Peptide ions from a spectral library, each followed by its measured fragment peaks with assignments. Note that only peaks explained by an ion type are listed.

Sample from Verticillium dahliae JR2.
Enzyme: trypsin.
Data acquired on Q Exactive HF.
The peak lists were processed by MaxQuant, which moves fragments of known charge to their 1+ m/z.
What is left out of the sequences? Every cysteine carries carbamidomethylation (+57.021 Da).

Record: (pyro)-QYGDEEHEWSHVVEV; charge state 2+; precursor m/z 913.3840
136.08 5 immonium Y
193.10 4 internal YG-CO
221.09 4 internal YG
229.12 22 y2-H2O+
237.13 4 internal HV
247.13 4 y2+
324.17 4 internal SHV
447.15 7 b4+
540.22 4 internal HEWS
776.34 5 y13++
814.30 4 a7+
842.30 11 b7+
854.85 14 b14++
971.34 21 b8+
1157.42 17 b9+
1226.44 26 b10-H2O+
1244.45 39 b10+
1353.51 71 a11+
1363.50 45 b11-H2O+
1381.51 100 b11+
1452.58 19 a12+
1480.58 48 b12+
1579.65 17 b13+
Certainty: 99%

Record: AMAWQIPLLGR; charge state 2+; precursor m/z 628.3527
101.07 3 immonium Q
159.09 28 immonium W
175.09 17 a2+
175.12 5 y1+
203.09 26 b2+
211.14 2 internal IP
230.13 6 internal AW-CO
232.14 6 y2+
258.12 14 internal AW
274.12 13 b3+
315.14 14 internal WQ
324.23 1 internal IPL
328.20 2 y3-NH3+
345.22 2 y3+
386.18 11 internal AWQ
428.23 2 internal WQI
432.21 4 a4+
460.20 4 b4+
538.33 4 y5-NH3+
555.36 100 y5+
588.26 3 b5+
668.45 39 y6+
779.48 12 y7-NH3+
796.51 51 y7+
982.59 25 y8+
1053.62 24 y9+
Certainty: 99%

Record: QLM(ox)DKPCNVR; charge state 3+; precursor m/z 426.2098
101.07 6 a1+
175.12 19 y1+
214.15 5 a2+
224.14 6 b2-H2O+
323.16 30 y5++
325.19 7 b3-CH4SO+
387.21 8 y6++
388.23 11 y3+
420.21 8 precursor-H2O+++
444.72 8 y7++
486.24 8 y8-CH4SO++
518.24 8 y8++
548.26 22 y4+
645.31 100 y5+
Certainty: 99%

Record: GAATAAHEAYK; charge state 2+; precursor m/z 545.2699
84.08 13 immonium K-NH3
101.07 50 a2+
110.07 8 immonium H
129.07 69 b2+
129.10 35 y1-H2O+
130.09 22 y1-NH3+
136.08 10 immonium Y
145.10 28 internal AT-CO
147.11 43 y1+
155.08 53 internal AT-H2O
173.09 35 internal AT
200.10 40 b3+
226.12 12 internal AAT-H2O
244.13 7 internal AAT
267.11 9 internal HE
280.14 9 internal AAH
283.14 32 b4-H2O+
301.15 25 b4+
310.18 9 y2+
338.14 23 internal AHE
354.18 18 b5-H2O+
381.21 28 y3+
395.20 38 y7++
409.18 19 internal AAHE
436.71 7 y8-H2O++
481.24 28 y9++
510.25 42 y4+
647.32 66 y5+
718.35 73 y6+
789.39 92 y7+
890.44 100 y8+
943.46 15 y9-H2O+
961.46 27 y9+
Certainty: 99%